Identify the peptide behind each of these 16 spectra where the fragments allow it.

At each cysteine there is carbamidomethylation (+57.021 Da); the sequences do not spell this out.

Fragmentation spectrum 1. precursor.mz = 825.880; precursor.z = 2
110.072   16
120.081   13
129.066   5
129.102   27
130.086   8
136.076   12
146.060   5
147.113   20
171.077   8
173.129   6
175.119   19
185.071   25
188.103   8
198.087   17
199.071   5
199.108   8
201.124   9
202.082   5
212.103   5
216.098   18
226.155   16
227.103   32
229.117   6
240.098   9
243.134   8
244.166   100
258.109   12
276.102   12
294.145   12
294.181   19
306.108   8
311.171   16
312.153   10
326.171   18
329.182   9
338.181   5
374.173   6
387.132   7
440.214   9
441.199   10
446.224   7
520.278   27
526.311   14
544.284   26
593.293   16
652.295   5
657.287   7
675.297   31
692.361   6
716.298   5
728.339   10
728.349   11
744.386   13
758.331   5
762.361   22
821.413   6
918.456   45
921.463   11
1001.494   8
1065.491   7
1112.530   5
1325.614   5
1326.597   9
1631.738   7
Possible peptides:
1. QSIEQM[Oxidation]PEVFSDPK	highly likely
Explained peaks: imm(F) (120.081) | y1-H2O+ (129.102) | y1-NH3+ (130.086) | y1+ (147.113) | a2+ (188.103) | b2-H2O+ (198.087) | b2-NH3+ (199.071) | b2+ (216.098) | y2-H2O+ (226.155) | y2+ (244.166) | b3-H2O+ (311.171) | b3-NH3+ (312.153) | internal PEV (326.171) | b3+ (329.182) | b4-H2O+ (440.214) | b4-NH3+ (441.199) | y4+ (446.224) | y5+ (593.293) | internal PEVFSD (675.297) | y6+ (692.361) | b6-NH3+ (716.298) | y8+ (918.456) | y9-CH4SO+ (1001.494) | y9+ (1065.491)

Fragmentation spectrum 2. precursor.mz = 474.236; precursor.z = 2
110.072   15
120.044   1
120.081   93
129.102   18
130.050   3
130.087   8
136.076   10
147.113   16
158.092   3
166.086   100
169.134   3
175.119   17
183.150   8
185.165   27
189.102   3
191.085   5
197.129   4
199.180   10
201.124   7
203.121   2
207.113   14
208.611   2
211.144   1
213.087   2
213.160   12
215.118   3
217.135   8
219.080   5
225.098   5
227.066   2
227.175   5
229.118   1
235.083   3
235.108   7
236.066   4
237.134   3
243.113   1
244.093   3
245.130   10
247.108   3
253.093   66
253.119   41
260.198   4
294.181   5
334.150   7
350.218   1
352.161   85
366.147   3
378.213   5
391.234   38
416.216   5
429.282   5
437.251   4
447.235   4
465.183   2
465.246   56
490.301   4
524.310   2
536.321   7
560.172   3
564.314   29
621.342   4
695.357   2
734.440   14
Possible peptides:
1. DHVLVMSF	almost certain
Explained peaks: imm(H) (110.072) | imm(F) (120.081) | y1+ (166.086) | internal VL-CO (185.165) | internal MS-CO (191.085) | internal VL (213.160) | internal MS (219.080) | a2+ (225.098) | b2-H2O+ (235.083) | y2-H2O+ (235.108) | internal HV (237.134) | b2+ (253.093) | y2+ (253.119) | b3-H2O+ (334.150) | internal HVL (350.218) | b3+ (352.161) | y3-H2O+ (366.147) | a4+ (437.251) | b4-H2O+ (447.235) | b4+ (465.246) | a5+ (536.321) | b5+ (564.314) | b6+ (695.357)

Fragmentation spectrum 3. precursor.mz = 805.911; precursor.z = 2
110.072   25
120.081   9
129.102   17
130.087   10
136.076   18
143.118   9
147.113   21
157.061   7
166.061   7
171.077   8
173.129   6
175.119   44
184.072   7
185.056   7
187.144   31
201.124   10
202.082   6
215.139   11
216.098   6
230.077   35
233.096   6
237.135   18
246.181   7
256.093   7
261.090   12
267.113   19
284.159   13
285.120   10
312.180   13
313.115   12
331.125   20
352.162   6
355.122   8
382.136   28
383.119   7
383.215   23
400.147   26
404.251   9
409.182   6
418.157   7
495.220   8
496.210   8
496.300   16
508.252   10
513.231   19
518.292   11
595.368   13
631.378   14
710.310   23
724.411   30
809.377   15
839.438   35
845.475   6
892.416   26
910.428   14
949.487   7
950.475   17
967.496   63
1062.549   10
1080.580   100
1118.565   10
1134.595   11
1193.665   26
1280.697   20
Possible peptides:
1. N[Deamidated]NTSIIQDEVLAHR	more likely than not
2. NN[Deamidated]TSIIQDEVLAHR	less likely
Localization is not certain.
Explained peaks (best match): imm(H) (110.072) | internal SI-CO (173.129) | y1+ (175.119) | internal SI (201.124) | a2+ (202.082) | internal NT (216.098) | b2+ (230.077) | y2+ (312.180) | b3-H2O+ (313.115) | b3+ (331.125) | y3+ (383.215) | b4-H2O+ (400.147) | b4+ (418.157) | y4+ (496.300) | b5-H2O+ (513.231) | y5+ (595.368) | y6+ (724.411) | y7+ (839.438) | y8-H2O+ (949.487) | y8-NH3+ (950.475) | y8+ (967.496) | y9+ (1080.580) | y10+ (1193.665) | y11+ (1280.697)

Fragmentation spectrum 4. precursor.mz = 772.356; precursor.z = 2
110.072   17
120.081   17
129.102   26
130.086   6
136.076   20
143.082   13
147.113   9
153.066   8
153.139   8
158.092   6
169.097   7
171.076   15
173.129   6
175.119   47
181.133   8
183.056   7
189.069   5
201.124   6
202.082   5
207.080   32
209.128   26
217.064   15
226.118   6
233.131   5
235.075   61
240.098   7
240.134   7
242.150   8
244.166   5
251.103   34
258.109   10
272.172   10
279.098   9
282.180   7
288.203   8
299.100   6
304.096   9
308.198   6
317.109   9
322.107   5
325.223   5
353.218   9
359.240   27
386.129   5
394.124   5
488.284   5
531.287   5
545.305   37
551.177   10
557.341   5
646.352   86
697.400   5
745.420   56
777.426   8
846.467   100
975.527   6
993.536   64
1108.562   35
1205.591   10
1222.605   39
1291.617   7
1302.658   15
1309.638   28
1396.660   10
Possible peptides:
1. M[Oxidation]SSNDFTVTGEALR	almost certain
Explained peaks: imm(F) (120.081) | y1-NH3+ (158.092) | b2-CH4SO+ (171.076) | internal TV-CO (173.129) | y1+ (175.119) | internal TV (201.124) | internal SN (202.082) | a2+ (207.080) | b2-H2O+ (217.064) | b2+ (235.075) | b3-CH4SO+ (258.109) | y2+ (288.203) | internal SND-H2O (299.100) | b3-H2O+ (304.096) | internal SND (317.109) | b3+ (322.107) | y3+ (359.240) | y4+ (488.284) | y5+ (545.305) | b5+ (551.177) | y6+ (646.352) | y7+ (745.420) | y8+ (846.467) | y9-H2O+ (975.527) | y9+ (993.536) | y10+ (1108.562) | y11+ (1222.605) | y12-H2O+ (1291.617) | y12+ (1309.638) | y13+ (1396.660)

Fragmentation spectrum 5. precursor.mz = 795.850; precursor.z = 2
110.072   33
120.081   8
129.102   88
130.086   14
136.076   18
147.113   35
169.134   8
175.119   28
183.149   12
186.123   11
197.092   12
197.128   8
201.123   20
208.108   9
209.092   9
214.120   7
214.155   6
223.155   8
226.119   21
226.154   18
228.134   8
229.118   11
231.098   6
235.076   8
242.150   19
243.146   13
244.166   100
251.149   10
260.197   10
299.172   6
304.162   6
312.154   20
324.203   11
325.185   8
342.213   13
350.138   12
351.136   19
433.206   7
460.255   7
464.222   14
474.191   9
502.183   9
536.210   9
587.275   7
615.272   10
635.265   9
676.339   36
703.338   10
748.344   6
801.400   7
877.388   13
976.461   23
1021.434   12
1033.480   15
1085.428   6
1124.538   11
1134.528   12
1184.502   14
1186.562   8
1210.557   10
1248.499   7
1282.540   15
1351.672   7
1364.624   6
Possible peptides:
1. KNVYGFMDEM[Oxidation]DPK selected as M+1	more likely than not
2. KNVYGFM[Oxidation]DEMDPK selected as M+1	less likely
Localization is not certain.
Explained peaks (best match): imm(F) (120.081) | y1-H2O+ (129.102) | y1-NH3+ (130.086) | imm(Y) (136.076) | y1+ (147.113) | b2-NH3+ (226.119) | y2-H2O+ (226.154) | b2+ (243.146) | y2+ (244.166) | b3-H2O+ (324.203) | b3-NH3+ (325.185) | b3+ (342.213) | y5+ (635.265) | y9-CH4SO+ (1021.434) | y9+ (1085.428) | y10+ (1248.499) | b11-CH4SO+ (1282.540)

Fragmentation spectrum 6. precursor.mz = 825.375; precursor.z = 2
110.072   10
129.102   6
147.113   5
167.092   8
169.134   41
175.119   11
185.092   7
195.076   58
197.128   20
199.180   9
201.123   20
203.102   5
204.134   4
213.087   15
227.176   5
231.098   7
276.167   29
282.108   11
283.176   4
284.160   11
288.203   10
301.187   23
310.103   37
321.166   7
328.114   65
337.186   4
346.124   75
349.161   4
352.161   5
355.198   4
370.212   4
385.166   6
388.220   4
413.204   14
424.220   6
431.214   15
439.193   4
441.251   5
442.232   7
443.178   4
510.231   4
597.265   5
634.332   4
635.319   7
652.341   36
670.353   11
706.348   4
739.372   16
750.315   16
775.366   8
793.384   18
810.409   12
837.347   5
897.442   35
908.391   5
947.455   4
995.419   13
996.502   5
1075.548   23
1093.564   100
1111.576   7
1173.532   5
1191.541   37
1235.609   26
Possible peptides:
1. ETDIPVSASPNAS[Phospho]PGK	more likely than not
2. ETDIPVSAS[Phospho]PNASPGK	less likely
Localization is not certain.
Explained peaks (best match): y1-H2O+ (129.102) | y1+ (147.113) | internal PV-CO (169.134) | internal SP (185.092) | internal PV (197.128) | a2+ (203.102) | y2+ (204.134) | b2-H2O+ (213.087) | b2+ (231.098) | y3-H2O+ (283.176) | y3-NH3+ (284.160) | y3+ (301.187) | b3-H2O+ (328.114) | b3+ (346.124) | internal PVSA (355.198) | y4-H3PO4+ (370.212) | internal PVSAS (442.232) | y7-H3PO4+ (652.341) | y8-H3PO4+ (739.372) | y7+ (750.315) | y9-H3PO4+ (810.409) | y8+ (837.347) | y10-H3PO4+ (897.442) | y9+ (908.391) | y10+ (995.419) | y11-H3PO4+ (996.502) | y12-H3PO4+ (1093.564) | y12-H2O+ (1173.532) | y12+ (1191.541)

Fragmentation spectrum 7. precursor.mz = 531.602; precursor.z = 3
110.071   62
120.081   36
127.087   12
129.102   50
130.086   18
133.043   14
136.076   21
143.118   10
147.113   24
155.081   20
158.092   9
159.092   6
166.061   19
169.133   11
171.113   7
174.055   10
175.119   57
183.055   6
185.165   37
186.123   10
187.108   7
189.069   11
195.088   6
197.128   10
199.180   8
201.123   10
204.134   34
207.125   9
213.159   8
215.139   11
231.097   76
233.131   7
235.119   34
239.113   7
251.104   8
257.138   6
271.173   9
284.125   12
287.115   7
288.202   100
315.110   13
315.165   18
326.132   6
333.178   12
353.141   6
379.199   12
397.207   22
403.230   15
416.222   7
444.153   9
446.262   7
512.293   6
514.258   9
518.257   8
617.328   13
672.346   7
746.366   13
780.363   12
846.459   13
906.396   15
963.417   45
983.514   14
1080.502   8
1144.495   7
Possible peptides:
1. IDD[Dehydrated]VANHGETLIEGK	about even
2. ID[Dehydrated]DVANHGETLIEGK	about even
Localization is not certain.
Explained peaks (best match): imm(H) (110.071) | y1-H2O+ (129.102) | y1-NH3+ (130.086) | y1+ (147.113) | y2-H2O+ (186.123) | y2-NH3+ (187.108) | a2+ (201.123) | y2+ (204.134) | y5-H2O++ (271.173) | y3-H2O+ (315.165) | b3+ (326.132) | y3+ (333.178) | y4+ (446.262) | y8+ (846.459) | y9+ (983.514)

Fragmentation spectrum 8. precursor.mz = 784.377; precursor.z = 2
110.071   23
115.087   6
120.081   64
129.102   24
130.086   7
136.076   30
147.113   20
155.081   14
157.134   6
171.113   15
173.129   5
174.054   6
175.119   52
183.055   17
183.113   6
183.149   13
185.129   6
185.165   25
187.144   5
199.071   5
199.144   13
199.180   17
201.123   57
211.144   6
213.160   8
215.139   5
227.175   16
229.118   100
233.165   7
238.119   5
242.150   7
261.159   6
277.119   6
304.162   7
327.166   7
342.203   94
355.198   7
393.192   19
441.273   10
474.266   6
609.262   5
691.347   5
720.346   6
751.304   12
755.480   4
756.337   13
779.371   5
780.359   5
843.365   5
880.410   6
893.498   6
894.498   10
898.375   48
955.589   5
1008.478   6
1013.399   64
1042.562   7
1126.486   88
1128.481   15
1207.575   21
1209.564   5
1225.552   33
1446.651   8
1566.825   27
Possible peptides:
1. DLLVLDFNEDMSR selected as M+1	almost certain
Explained peaks: imm(F) (120.081) | y1+ (175.119) | internal LV-CO (185.165) | internal LL-CO (199.180) | a2+ (201.123) | internal LV (213.160) | internal LL (227.175) | b2+ (229.118) | b3+ (342.203) | y3+ (393.192) | b4+ (441.273) | y6+ (751.304) | y7+ (898.375) | y8+ (1013.399) | y9+ (1126.486) | y10+ (1225.552)

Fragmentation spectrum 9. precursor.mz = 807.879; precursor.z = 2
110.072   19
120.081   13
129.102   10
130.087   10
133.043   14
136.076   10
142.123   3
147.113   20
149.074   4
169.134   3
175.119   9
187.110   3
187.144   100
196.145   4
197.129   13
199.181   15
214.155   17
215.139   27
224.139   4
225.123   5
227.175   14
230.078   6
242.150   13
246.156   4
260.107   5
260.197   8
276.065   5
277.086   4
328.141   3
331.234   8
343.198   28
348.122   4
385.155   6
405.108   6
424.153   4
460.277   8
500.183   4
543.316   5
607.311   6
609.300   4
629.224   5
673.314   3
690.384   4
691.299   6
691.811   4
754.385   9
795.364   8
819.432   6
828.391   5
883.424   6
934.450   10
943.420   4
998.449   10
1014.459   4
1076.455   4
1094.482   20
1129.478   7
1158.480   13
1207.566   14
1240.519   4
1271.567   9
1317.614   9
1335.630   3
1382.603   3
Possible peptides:
1. TIQLCDEFM[Oxidation]EAIK selected as M+1	almost certain
Explained peaks: imm(F) (120.081) | y1-H2O+ (129.102) | y1-NH3+ (130.087) | imm(C(cam)) (133.043) | y1+ (147.113) | a2+ (187.144) | b2-H2O+ (197.129) | internal IQ-CO (214.155) | b2+ (215.139) | internal IQ (242.150) | y2+ (260.197) | internal CD (276.065) | internal M[Oxidation]E (277.086) | y3+ (331.234) | b3+ (343.198) | internal M[Oxidation]EA (348.122) | internal CDE (405.108) | internal EFM[Oxidation] (424.153) | y4+ (460.277) | y5-CH4SO+ (543.316) | y5+ (607.311) | y6-CH4SO+ (690.384) | y6+ (754.385) | y7+ (883.424) | y8-CH4SO+ (934.450) | y8+ (998.449) | y9-CH4SO+ (1094.482) | y9+ (1158.480) | y10-CH4SO+ (1207.566) | y10+ (1271.567) | y11-CH4SO+ (1335.630) | y11-NH3+ (1382.603)

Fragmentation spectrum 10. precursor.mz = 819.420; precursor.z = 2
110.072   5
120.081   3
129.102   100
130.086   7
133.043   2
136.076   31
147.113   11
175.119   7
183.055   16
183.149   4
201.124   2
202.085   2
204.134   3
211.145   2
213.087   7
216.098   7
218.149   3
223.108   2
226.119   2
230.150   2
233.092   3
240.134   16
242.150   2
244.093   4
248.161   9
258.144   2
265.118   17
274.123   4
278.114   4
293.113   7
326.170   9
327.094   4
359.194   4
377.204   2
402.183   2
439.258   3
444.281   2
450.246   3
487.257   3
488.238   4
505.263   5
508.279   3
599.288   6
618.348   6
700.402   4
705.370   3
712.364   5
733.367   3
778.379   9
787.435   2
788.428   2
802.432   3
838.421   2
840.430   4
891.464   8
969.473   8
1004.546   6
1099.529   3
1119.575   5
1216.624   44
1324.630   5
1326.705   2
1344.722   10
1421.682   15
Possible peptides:
1. YEKPDILCIQETK selected as M+1	almost certain
Explained peaks: y1-H2O+ (129.102) | y1-NH3+ (130.086) | imm(C(cam)) (133.043) | imm(Y) (136.076) | y1+ (147.113) | y2-H2O+ (230.150) | y2+ (248.161) | a2+ (265.118) | b2+ (293.113) | internal PDI (326.170) | y3-H2O+ (359.194) | y3+ (377.204) | internal CIQ (402.183) | internal PDIL (439.258) | y4-H2O+ (487.257) | y4-NH3+ (488.238) | y4+ (505.263) | internal PDILC (599.288) | y5+ (618.348) | y6+ (778.379) | y7+ (891.464) | y8+ (1004.546) | y9+ (1119.575) | y10+ (1216.624) | y11-H2O+ (1326.705) | y11+ (1344.722)

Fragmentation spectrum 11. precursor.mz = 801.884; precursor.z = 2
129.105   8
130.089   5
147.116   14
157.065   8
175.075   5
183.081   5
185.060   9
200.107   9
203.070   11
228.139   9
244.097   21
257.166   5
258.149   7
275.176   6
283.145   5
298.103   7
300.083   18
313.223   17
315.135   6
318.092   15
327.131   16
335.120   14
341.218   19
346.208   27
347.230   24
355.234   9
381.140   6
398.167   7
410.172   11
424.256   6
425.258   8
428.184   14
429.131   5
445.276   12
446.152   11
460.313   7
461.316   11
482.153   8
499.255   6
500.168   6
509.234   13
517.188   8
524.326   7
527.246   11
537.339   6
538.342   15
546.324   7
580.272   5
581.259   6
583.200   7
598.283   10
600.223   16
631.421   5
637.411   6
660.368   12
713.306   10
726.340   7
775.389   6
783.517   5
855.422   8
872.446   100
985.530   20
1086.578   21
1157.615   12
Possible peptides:
1. N[Deamidated]SDQATLPDNTVAQK	almost certain
Explained peaks: b3-H2O+ (300.083) | b3+ (318.092) | internal PDN (327.131) | y3+ (346.208) | y4+ (445.276) | b4+ (446.152) | b5+ (517.188) | internal PDNTV (527.246) | y5+ (546.324) | internal PDNTVA (598.283) | b6-H2O+ (600.223) | y6+ (660.368) | b7-H2O+ (713.306) | y7+ (775.389) | y8-NH3+ (855.422) | y8+ (872.446) | y9+ (985.530) | y10+ (1086.578) | y11+ (1157.615)

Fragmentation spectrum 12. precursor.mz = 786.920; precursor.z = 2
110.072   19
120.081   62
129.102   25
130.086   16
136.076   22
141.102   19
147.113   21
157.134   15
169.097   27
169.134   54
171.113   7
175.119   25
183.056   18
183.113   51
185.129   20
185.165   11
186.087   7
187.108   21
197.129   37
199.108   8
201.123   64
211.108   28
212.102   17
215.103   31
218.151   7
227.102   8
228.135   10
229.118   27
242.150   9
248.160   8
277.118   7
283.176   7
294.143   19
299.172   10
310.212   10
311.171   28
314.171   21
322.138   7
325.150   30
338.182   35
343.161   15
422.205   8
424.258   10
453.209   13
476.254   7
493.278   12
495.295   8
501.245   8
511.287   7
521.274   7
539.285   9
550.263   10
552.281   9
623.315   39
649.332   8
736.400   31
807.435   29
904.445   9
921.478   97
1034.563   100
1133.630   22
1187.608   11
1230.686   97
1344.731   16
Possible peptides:
1. EVNPVINAIAVDRY	almost certain
Explained peaks: imm(Y) (136.076) | internal AI-CO (157.134) | internal PV-CO (169.134) | internal AV (171.113) | internal AI (185.129) | internal NA (186.087) | internal VD-CO (187.108) | internal PV (197.129) | a2+ (201.123) | b2-H2O+ (211.108) | internal NP (212.102) | internal VD (215.103) | internal IN (228.135) | b2+ (229.118) | internal INA (299.172) | internal PVI (310.212) | internal VNP (311.171) | b3-H2O+ (325.150) | y2+ (338.182) | b3+ (343.161) | b4-H2O+ (422.205) | internal NPVI (424.258) | y3+ (453.209) | internal PVINA (495.295) | a5+ (511.287) | b5-H2O+ (521.274) | b5+ (539.285) | y4+ (552.281) | y5+ (623.315) | y6+ (736.400) | y7+ (807.435) | y8-NH3+ (904.445) | y8+ (921.478) | y9+ (1034.563) | y10+ (1133.630) | y11+ (1230.686) | y12+ (1344.731)

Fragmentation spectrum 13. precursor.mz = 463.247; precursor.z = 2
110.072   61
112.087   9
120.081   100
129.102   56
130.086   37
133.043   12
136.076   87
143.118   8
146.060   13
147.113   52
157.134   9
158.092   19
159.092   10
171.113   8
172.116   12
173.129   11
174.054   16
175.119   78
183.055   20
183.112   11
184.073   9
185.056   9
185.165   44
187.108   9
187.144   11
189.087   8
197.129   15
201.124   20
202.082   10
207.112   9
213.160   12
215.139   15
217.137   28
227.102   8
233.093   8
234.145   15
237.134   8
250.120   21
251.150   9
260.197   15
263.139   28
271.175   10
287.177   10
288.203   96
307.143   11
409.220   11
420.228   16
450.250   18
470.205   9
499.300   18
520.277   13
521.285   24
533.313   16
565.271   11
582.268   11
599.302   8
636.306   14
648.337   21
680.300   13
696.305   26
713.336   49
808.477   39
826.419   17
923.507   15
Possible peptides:
1. VLNW[Trp->Kynurenin]YAR	highly likely
Explained peaks: imm(R-NH3) (112.087) | imm(Y) (136.076) | y1-NH3+ (158.092) | imm(W) (159.092) | y1+ (175.119) | a2+ (185.165) | b2+ (213.160) | y3+ (409.220) | y4-NH3+ (582.268) | y5-NH3+ (696.305) | y5+ (713.336) | y6+ (826.419)

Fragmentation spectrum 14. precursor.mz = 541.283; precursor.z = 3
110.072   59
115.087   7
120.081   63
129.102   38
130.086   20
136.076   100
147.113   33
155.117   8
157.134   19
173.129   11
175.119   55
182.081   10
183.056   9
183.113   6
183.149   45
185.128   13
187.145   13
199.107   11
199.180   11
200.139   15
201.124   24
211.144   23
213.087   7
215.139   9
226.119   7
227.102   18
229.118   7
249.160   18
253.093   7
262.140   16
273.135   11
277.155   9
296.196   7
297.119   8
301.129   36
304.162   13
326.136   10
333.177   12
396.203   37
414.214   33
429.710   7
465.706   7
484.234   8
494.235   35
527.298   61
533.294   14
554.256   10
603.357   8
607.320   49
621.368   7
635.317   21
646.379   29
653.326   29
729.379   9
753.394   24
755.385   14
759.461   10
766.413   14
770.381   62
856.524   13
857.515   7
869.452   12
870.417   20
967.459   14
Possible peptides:
1. HYLLPEVYLW[Trp->Kynurenin]ER	highly likely
Explained peaks: imm(H) (110.072) | imm(Y) (136.076) | y1+ (175.119) | internal LP-CO (183.149) | internal PE-CO (199.107) | internal EV-CO (201.124) | internal LP (211.144) | internal PE (227.102) | internal EV (229.118) | internal YL-CO (249.160) | a2+ (273.135) | internal YL (277.155) | b2+ (301.129) | y2+ (304.162) | b3-H2O+ (396.203) | b3+ (414.214) | y3+ (494.235) | b4+ (527.298) | y4+ (607.320) | b6+ (753.394) | y5+ (770.381) | y6+ (869.452)

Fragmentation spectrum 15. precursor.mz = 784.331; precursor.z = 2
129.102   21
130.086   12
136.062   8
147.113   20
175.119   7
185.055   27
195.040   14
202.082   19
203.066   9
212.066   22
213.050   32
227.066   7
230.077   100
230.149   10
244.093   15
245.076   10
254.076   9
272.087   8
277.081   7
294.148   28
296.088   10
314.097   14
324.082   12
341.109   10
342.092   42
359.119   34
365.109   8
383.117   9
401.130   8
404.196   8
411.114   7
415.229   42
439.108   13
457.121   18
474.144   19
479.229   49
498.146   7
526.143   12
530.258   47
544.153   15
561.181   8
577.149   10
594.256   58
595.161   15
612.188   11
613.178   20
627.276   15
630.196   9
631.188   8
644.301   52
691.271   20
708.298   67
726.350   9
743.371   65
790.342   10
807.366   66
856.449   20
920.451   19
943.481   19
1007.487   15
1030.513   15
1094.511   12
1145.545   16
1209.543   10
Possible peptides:
1. DNEDSSIVNN[Deamidated]GQM[Oxidation]K	almost certain
Explained peaks: y1-H2O+ (129.102) | y1-NH3+ (130.086) | y1+ (147.113) | internal DS-H2O (185.055) | a2+ (202.082) | internal DS (203.066) | b2-H2O+ (212.066) | b2-NH3+ (213.050) | internal ED-H2O (227.066) | b2+ (230.077) | y2-CH4SO+ (230.149) | internal NE (244.093) | internal ED (245.076) | y2+ (294.148) | b3-H2O+ (341.109) | b3-NH3+ (342.092) | b3+ (359.119) | y3-H2O+ (404.196) | y4-CH4SO+ (415.229) | b4-NH3+ (457.121) | b4+ (474.144) | y4+ (479.229) | y5-CH4SO+ (530.258) | b5-NH3+ (544.153) | b5+ (561.181) | y5+ (594.256) | b6-H2O+ (630.196) | b6-NH3+ (631.188) | y6-CH4SO+ (644.301) | y6-NH3+ (691.271) | y6+ (708.298) | y7-CH4SO+ (743.371) | y7-NH3+ (790.342) | y7+ (807.366) | y8-CH4SO+ (856.449) | y8+ (920.451) | y9-CH4SO+ (943.481) | y9+ (1007.487) | y10-CH4SO+ (1030.513) | y10+ (1094.511) | y11-CH4SO+ (1145.545) | y11+ (1209.543)

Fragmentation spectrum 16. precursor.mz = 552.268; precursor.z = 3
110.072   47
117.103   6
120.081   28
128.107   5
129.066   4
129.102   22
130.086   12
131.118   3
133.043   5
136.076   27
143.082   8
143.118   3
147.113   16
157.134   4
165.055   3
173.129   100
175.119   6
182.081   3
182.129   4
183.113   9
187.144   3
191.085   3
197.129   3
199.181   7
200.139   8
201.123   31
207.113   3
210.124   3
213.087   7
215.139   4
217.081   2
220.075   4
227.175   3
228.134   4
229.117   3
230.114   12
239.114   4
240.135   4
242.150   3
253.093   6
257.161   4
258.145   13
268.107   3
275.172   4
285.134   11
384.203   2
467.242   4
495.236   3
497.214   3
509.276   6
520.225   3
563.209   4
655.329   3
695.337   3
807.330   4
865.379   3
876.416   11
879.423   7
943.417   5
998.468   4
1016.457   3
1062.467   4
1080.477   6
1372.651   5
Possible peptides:
1. SLQVFHTM[Oxidation]ADSFQK	almost certain
Explained peaks: imm(H) (110.072) | imm(F) (120.081) | y1-H2O+ (129.102) | y1-NH3+ (130.086) | y1+ (147.113) | a2+ (173.129) | b2-H2O+ (183.113) | internal QV-CO (200.139) | b2+ (201.123) | internal QV (228.134) | internal HT (239.114) | internal LQ (242.150) | y2-H2O+ (257.161) | y2-NH3+ (258.145) | y2+ (275.172) | internal FH (285.134) | internal VFH (384.203) | y4+ (509.276) | y6+ (695.337) | y8-CH4SO+ (879.423) | y8+ (943.417) | y9-H2O+ (1062.467) | y9+ (1080.477)

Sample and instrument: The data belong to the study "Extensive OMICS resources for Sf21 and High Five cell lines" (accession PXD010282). Species in the dataset: Spodoptera frugiperda and Trichoplusia ni. Digestion protease: trypsin. Fragments with a clear isotope pattern were recalculated as singly charged ions.